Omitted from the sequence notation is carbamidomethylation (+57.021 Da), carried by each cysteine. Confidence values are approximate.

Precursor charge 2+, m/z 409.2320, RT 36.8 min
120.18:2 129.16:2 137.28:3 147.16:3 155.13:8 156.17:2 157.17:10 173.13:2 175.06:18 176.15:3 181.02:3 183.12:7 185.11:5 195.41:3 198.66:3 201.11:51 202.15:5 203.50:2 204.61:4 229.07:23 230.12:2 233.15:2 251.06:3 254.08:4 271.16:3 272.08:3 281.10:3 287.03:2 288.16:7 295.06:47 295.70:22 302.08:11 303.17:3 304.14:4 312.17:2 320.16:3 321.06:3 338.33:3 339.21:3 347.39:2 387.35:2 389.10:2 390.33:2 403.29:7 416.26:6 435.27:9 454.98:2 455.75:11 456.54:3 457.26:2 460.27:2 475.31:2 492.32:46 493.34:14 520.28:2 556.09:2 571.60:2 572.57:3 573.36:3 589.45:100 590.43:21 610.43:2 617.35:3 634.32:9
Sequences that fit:
- VEPGFIR, firm
PTMs: none
Chemical formula: C38H60N10O10
Matched intensity: 63%
Bonds covered: 5 of 6
Measured neutral mass: 816.449 Da
Fragment matches: 157.17 is y1-H2O, 175.06 is y1, 201.11 is a2, 229.07 is b2, 271.16 is y2-NH3, 288.16 is y2, 295.06 is y5²⁺, 435.27 is y3, 492.32 is y4, 493.34 is y4 isotope, 589.45 is y5, 590.43 is y5 isotope

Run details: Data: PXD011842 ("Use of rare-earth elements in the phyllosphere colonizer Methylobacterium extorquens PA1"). The sample originates from Methylorubrum extorquens PA1. Conditions of this sample: strain: PA1; material: bacterial cells. Peptides were generated by digestion with trypsin. Instrument = Orbitrap Fusion; fragmentation = HCD. MS2 resolution: low (0.5 m/z tolerance).